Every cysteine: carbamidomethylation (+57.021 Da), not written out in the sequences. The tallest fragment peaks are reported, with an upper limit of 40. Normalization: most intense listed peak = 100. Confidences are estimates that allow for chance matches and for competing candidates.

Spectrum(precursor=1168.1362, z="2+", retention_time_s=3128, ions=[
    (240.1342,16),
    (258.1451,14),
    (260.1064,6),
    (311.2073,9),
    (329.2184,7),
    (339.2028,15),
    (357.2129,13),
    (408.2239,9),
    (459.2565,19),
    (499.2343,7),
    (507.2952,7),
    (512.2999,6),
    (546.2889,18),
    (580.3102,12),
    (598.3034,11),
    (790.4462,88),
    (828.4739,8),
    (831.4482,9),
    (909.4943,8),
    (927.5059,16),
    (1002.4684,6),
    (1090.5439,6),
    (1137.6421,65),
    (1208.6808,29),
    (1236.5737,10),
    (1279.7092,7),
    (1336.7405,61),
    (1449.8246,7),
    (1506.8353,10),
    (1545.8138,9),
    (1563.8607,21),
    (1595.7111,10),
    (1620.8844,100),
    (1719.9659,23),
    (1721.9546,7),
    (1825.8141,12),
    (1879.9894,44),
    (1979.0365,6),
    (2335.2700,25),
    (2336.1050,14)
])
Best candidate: VGTVVCVGGGIGAAPLHPIAQAYK
Reliability: 99%
Calculated monoisotopic mass: 2334.2518 Da | Mass error: +2.6 ppm | Intensity explained: 79% | Cleavages seen: 15 of 23 | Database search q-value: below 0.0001 | Protein: Sulfide dehydrogenase subunit beta (sudB, A0A0B7GTU7) | Location: 99-122
Peaks accounted for: y5 580.3102; y7 790.4462; y8 927.5059; y10 1137.6421; y11 1208.6808; y12 1279.7092; y13 1336.7405; y14 1449.8246; y15 1506.8353; y16 1563.8607; y17 1620.8844; y18 1719.9659; y19 1879.9894; y20 1979.0365; b3 258.1451; b4 357.2129; b17 1545.8138; b3-H2O 240.1342; b4-H2O 339.2028; b6-H2O 598.3034; a4 329.2184; precursor 2335.2700; internal VC 260.1064

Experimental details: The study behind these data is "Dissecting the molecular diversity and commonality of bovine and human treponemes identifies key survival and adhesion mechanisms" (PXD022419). Sample details: organism: Treponema phagedenis; material: cell pellet. The digesting enzyme was trypsin. The instrument in this experiment was Q Exactive.